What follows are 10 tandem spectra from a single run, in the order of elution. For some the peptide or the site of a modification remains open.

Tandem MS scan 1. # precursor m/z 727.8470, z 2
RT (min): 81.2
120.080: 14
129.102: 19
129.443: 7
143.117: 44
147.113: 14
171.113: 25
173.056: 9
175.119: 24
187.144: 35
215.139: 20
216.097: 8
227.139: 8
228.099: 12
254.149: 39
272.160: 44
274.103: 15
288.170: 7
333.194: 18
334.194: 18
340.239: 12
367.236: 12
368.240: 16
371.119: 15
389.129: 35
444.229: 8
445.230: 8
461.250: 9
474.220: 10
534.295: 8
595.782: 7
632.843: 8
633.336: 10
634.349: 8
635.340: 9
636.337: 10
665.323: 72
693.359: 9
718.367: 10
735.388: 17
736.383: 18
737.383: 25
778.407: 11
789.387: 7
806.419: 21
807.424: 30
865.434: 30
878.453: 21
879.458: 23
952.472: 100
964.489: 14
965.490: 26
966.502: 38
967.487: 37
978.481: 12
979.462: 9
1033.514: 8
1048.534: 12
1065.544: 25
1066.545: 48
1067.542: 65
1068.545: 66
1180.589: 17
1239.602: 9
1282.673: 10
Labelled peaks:
b2 173.056
y1 175.119
b3 274.103
b4-H2O 371.119
b4 389.129
y5 665.323
y6 778.407
y7 865.434
y8 952.472
y9-NH3 1048.534
y9 1065.544
y9 isotope 1066.545
y10 1180.589
Peptide call: DGTDISSLPYTER at M+1
Match confidence: very strong, 99%
Could also be: none found

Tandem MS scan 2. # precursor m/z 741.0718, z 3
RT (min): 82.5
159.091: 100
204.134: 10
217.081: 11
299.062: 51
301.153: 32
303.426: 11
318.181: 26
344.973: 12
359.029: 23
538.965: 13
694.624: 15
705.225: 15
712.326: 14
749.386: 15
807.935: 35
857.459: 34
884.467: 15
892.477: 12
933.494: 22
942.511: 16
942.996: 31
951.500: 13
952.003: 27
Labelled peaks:
immonium W 159.091
internal SE 217.081
y2 318.181
b15++ 807.935
b16++ 857.459
b17-NH3++ 892.477
b9 933.494
b18-H2O++ 942.511
b18-NH3++ 942.996
b18++ 951.500
y17-H2O++ 952.003
Peptide call: AVKPAHQSNRLPVSEVSTWL at M+2
Match confidence: weak, 60%
Could also be: none of these (weak, 40%)

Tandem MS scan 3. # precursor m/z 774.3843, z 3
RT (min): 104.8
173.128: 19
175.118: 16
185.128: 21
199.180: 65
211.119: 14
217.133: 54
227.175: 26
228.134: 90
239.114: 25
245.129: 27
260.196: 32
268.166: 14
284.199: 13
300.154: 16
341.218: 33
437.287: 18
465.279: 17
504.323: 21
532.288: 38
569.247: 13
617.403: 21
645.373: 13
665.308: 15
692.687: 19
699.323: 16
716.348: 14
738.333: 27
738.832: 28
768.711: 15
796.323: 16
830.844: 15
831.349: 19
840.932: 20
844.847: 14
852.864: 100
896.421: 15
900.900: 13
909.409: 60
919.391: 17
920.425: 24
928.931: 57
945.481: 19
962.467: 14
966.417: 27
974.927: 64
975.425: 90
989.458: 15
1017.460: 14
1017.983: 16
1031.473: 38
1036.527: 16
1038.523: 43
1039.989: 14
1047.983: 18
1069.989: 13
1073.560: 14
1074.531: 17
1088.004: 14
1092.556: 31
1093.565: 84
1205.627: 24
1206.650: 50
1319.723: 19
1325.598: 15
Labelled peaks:
a2 199.180
b2 227.175
y2 260.196
a4 437.287
b4 465.279
y4 504.323
y5 617.403
y17+++ 665.308
b13++ 738.333
b13++ isotope 738.832
precursor-NH3+++ 768.711
b15++ 852.864
b16-NH3++ 900.900
b16++ 909.409
y16-NH3++ 920.425
y16++ 928.931
b17-NH3++ 966.417
b17++ 974.927
b17++ isotope 975.425
b18++ 1031.473
y18++ 1047.983
b19++ 1088.004
Peptide call: IITHPNFNGNTLDNDIMLIK, carrying a potassium ion in place of a proton (+37.956 Da) at an undetermined site
Match confidence: weak, 40%
Could also be: none of these (weak, 60%)

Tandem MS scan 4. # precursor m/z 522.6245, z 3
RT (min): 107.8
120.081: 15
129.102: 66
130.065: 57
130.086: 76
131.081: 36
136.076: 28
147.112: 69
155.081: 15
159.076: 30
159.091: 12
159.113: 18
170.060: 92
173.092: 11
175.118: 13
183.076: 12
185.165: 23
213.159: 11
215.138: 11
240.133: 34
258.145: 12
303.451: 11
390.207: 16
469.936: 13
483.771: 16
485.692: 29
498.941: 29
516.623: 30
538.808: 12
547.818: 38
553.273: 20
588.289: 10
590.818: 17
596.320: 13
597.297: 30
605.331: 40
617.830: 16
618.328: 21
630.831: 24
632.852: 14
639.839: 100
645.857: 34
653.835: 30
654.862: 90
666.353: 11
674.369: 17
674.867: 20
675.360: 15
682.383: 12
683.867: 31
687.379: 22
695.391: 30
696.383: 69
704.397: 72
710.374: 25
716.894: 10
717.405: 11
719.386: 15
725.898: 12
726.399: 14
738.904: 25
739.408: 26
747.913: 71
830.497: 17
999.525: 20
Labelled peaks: nothing assigned
Peptide call: no reliable match

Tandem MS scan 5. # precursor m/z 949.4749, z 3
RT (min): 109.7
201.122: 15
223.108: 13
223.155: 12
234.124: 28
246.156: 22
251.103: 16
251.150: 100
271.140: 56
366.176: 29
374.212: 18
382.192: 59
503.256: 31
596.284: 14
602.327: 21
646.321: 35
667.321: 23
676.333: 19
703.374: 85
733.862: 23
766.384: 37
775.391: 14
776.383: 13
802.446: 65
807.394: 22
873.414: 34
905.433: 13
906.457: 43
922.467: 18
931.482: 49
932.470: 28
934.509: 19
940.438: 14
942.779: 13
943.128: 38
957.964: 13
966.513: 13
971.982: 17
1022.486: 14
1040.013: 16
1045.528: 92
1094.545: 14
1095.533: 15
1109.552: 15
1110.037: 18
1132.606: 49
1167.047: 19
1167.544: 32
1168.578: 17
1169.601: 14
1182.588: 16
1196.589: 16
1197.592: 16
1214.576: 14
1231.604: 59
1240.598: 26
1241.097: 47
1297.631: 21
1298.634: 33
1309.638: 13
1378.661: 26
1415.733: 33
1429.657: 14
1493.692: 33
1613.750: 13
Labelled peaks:
internal VT 201.122
a2 223.155
y2 246.156
b2 251.150
y3 374.212
b3 382.192
y4 503.256
b5 596.284
y5 602.327
b6 667.321
y6 703.374
b14++ 733.862
b7 766.384
y7 802.446
b15++ 807.394
y8 931.482
precursor-NH3+++ 943.128
y18++ 1040.013
y9 1045.528
b10 1094.545
y21++ 1182.588
y10-NH3 1214.576
y10 1231.604
y23++ 1297.631
y11 1378.661
y12 1493.692
Peptide call: LHMVDAVKEATGVDFWNEVTVEQAR at M+2
Match confidence: very strong, 99%
Could also be: none found

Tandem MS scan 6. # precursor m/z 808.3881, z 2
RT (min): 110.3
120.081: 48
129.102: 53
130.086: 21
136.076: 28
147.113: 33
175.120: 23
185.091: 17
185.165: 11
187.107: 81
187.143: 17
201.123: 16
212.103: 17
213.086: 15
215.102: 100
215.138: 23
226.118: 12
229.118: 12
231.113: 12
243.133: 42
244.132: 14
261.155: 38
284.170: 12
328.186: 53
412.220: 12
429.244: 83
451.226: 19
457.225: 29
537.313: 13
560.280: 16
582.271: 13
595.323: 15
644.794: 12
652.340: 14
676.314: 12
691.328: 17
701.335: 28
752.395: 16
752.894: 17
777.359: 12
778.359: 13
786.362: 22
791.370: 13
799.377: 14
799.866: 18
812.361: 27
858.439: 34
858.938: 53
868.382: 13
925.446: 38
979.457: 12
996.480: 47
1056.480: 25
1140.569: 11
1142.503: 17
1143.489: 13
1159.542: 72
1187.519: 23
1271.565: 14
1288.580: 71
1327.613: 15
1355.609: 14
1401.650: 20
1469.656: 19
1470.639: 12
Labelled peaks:
y1-H2O 129.102
y1-NH3 130.086
immonium Y 136.076
y1 147.113
a2 187.107
internal LT-CO 187.143
b2 215.102
internal LT 215.138
internal IE 243.133
y2-NH3 244.132
y2 261.155
b3 328.186
y4-NH3 412.220
y4 429.244
b4 457.225
y5 560.280
y11++ 644.794
b6 691.328
y12++ 701.335
precursor-H2O++ 799.377
precursor-NH3++ 799.866
y7 812.361
y8 925.446
y9-NH3 979.457
y9 996.480
b9 1056.480
y10-NH3 1142.503
y10 1159.542
b10 1187.519
y11-NH3 1271.565
y11 1288.580
a12 1327.613
b12 1355.609
y12 1401.650
b13 1469.656
Peptide call: DVIEYALTEMPANK plus a sodium ion in place of a proton (+21.982 Da), site not determined
Match confidence: strong, 90%
Could also be: none found

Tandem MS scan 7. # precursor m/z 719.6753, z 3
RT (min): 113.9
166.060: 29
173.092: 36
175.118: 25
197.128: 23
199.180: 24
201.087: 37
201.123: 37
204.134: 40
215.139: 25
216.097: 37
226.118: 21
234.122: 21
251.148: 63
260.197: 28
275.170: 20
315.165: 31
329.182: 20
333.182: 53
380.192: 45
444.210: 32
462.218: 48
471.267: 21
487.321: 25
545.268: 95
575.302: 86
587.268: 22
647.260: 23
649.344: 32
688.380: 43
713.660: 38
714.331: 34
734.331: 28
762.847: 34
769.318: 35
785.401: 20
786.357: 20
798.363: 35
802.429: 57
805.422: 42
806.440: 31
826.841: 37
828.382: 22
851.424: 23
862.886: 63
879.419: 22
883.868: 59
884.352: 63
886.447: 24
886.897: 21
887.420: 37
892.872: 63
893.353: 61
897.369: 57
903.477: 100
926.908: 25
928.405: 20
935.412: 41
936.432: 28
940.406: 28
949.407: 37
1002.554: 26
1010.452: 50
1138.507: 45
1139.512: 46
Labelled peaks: nothing assigned
Peptide call: no reliable match

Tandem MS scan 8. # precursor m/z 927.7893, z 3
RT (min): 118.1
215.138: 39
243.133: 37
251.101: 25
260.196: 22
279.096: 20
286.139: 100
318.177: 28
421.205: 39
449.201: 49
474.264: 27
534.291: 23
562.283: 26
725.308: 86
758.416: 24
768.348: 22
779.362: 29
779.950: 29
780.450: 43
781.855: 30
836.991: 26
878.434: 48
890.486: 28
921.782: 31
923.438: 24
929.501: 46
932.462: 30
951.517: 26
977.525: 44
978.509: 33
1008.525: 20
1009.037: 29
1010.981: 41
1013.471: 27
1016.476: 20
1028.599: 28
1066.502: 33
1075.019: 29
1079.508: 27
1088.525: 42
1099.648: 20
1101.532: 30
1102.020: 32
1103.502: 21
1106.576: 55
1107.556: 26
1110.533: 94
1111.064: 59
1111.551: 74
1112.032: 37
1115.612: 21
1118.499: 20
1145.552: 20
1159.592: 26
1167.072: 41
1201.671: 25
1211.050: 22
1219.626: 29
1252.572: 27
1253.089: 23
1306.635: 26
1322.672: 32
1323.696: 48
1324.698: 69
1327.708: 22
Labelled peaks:
y2 260.196
b3 286.139
a4 421.205
b4 449.201
a5 534.291
b5 562.283
y9 890.486
precursor-H2O+++ 921.782
y17-NH3++ 923.438
y10 977.525
y19++ 1010.981
y20-NH3++ 1066.502
y20++ 1075.019
y21-H2O++ 1101.532
y21-NH3++ 1102.020
y11 1106.576
y21++ 1110.533
y22++ 1167.072
Peptide call: GIDYLAQGTLYTDIIESGTATAQTIK + a calcium ion in place of two protons (+37.947 Da) (site open)
Match confidence: weak, 40%
Could also be: none of these (weak, 60%)

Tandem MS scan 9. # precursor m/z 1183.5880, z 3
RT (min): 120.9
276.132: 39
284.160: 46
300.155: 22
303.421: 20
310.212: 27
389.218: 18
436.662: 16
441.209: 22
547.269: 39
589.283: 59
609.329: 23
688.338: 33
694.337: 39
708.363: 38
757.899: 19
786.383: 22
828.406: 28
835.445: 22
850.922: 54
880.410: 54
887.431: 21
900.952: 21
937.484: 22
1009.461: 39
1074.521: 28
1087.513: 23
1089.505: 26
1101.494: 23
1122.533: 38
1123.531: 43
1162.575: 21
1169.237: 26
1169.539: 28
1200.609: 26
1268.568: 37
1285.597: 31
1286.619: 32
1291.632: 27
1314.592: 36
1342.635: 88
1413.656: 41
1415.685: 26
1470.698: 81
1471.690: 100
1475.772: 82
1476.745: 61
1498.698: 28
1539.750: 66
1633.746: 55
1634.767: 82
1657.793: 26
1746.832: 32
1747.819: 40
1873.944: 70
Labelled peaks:
internal EAV 300.155
b3-H2O 310.212
internal KPY 389.218
y5 547.269
y6 694.337
b13++ 708.363
b14++ 757.899
b16++ 850.922
y7 880.410
y8 1009.461
y9 1122.533
y9 isotope 1123.531
y10-NH3 1268.568
y10 1285.597
y11 1342.635
y12 1413.656
y25-NH3++ 1415.685
y13 1470.698
y13 isotope 1471.690
y14 1633.746
y15 1746.832
Peptide call: LITAENGKPYQEAVGEVLYGAGYIEWFAEEAK at M+3
Match confidence: strong, 85%
Could also be: LITAEN(+0.98)GKPYQEAVGEVLYGAGYIEWFAEEAK at M+2 (very weak, 5%)

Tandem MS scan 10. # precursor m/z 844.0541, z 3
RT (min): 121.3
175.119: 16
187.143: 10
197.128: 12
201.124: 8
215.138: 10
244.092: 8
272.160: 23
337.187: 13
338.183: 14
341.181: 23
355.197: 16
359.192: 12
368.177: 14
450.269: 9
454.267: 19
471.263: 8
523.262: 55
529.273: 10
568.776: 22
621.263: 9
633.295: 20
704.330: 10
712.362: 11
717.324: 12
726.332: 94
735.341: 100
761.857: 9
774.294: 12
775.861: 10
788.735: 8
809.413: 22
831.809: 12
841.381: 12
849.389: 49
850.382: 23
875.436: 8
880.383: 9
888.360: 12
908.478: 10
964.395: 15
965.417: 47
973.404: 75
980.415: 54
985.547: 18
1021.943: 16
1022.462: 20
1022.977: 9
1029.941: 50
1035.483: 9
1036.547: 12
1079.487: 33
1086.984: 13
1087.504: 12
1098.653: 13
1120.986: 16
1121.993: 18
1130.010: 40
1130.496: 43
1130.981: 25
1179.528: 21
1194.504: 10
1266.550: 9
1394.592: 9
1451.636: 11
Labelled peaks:
y1 175.119
internal SL 201.124
b3 272.160
y2 338.183
b4-H2O 341.181
b4 359.192
y6++ 368.177
b5-H2O 454.267
y4 523.262
y5-NH3 621.263
y11++ 633.295
y6-H2O 717.324
y6 735.341
y13++ 774.294
y14++ 831.809
y7 849.389
y15++ 888.360
y17-H2O++ 964.395
y17++ 973.404
y8 980.415
y18++ 1029.941
y9 1079.487
y20-H2O++ 1120.986
y20++ 1130.010
y21++ 1179.528
y10 1194.504
y12 1394.592
b14 1451.636
Peptide call: TAVSLLGLLDDEADVMNPDANYR and a calcium ion in place of two protons (+37.947 Da), position not fixed by the fragments
Match confidence: strong, 90%
Could also be: none found

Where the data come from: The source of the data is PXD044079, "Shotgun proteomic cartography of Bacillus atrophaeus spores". Sample source (organism): Bacillus atrophaeus ATCC 9372. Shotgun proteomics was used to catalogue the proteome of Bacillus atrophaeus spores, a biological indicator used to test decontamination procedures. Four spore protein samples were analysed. Digested with trypsin. The measurements were made on Q Exactive HF.